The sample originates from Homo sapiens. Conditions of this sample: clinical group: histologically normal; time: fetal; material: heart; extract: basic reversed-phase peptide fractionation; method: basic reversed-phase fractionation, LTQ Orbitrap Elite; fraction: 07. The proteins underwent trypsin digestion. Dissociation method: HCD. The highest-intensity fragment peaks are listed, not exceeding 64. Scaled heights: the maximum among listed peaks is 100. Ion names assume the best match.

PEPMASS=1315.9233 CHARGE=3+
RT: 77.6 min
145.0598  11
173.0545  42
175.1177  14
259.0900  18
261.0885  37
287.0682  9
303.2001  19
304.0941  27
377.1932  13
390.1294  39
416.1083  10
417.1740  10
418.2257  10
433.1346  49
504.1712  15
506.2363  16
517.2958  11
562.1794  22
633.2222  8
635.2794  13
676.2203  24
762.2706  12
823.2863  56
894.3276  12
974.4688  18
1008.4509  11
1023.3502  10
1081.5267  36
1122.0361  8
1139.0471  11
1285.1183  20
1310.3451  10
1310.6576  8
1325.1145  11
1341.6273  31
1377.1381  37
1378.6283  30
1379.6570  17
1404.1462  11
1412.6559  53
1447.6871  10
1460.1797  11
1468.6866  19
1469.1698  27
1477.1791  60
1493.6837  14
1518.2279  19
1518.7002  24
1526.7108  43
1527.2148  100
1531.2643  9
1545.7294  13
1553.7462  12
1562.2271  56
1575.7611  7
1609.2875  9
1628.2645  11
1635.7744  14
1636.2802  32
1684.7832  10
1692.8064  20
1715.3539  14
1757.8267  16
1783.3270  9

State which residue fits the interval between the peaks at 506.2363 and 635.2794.
The distance between the peaks is 129.0431, which fits the residue mass of glutamate (E), 129.0426.

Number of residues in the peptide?
Its length is 33 residues.

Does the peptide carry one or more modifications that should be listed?
Yes, modified as follows: carbamylation on the N-terminus.

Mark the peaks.
175.1177 y1 +R, 377.1932 y3 +MA, 506.2363 y4 +E, 635.2794 y5 +E, 1008.4509 y8 +NMK, 1378.6283 y11 +EIQ, 1493.6837 y12 +D, 974.4688 y16++, 1081.5267 y18++ +TI, 1139.0471 y19++ +D, 1341.6273 y22++ +NYQ, 1377.1381 y23++ +A, 1412.6559 y24++ +A, 1477.1791 y25++ +E, 1526.7108 y26++ +V, 1562.2271 y27++ +A, 1635.7744 y28++ +F, 1692.8064 y29++ +N, 173.0545 b1 +[Carbamyl]-E, 304.0941 b2 +M, 433.1346 b3 +E, 562.1794 b4 +E, 676.2203 b5 +N, 823.2863 b6 +F, 894.3276 b7 +A, 1404.1462 y24-NH3++, 1468.6866 y25-NH3++, 1518.2279 y26-NH3++, 1553.7462 y27-NH3++, 145.0598 a1, 259.0900 internal EE, 261.0885 internal ME, 390.1294 internal MEE, 504.1712 internal MEEN, 1527.2148 y26++ 13C, 1636.2802 y28++ 13C

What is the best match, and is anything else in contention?
[Carbamyl]-EMEENFAVEAANYQDTIGRLQDEIQNMKEEMAR [confident, 99%]